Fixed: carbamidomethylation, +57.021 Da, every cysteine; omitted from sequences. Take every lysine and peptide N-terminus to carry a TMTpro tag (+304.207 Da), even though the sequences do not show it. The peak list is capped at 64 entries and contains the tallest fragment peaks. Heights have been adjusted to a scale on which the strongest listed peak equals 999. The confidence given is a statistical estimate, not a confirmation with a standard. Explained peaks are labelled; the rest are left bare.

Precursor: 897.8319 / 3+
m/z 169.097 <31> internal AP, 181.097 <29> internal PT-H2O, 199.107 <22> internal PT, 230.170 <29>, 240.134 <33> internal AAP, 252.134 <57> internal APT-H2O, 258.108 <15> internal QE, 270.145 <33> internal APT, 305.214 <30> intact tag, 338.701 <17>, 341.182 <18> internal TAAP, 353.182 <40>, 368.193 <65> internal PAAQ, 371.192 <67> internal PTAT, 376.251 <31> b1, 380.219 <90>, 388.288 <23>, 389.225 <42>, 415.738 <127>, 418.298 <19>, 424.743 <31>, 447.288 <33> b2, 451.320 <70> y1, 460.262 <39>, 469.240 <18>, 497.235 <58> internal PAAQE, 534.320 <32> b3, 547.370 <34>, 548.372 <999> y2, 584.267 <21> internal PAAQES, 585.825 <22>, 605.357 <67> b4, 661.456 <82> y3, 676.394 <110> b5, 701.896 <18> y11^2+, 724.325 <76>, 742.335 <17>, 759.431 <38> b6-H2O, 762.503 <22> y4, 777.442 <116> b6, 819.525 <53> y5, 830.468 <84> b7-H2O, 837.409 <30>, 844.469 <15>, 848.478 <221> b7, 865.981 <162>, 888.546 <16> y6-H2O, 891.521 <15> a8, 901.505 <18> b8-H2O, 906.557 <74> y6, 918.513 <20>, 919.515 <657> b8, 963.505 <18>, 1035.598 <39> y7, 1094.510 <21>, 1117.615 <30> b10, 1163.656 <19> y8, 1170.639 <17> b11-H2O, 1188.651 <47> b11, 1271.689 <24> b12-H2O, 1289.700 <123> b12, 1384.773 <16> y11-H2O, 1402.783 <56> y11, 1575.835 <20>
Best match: AASAATAAPTATPAAQESGTIPK (prob. 0.99)
Modifications: only the fixed ones
Chemical formula: C104[13C]14H197N27[15N]4O39
Calculated mass: 2690.4736 Da
Cleavages seen: 19 of 22
From protein: Alkyldihydroxyacetonephosphate synthase, peroxisomal (AGPS, O00116)
Position in protein: 63-85
Order not shown by the fragments: P9-T10, P13-A15

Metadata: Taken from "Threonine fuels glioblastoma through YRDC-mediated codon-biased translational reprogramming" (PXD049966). Organism: Homo sapiens. Sample details: strain: GSC456; material: glioblastoma stem cells; health: glioblastoma; fraction: 04. Digest: trypsin. Spectra were acquired by HCD fragmentation; the instrument was Orbitrap Fusion Lumos.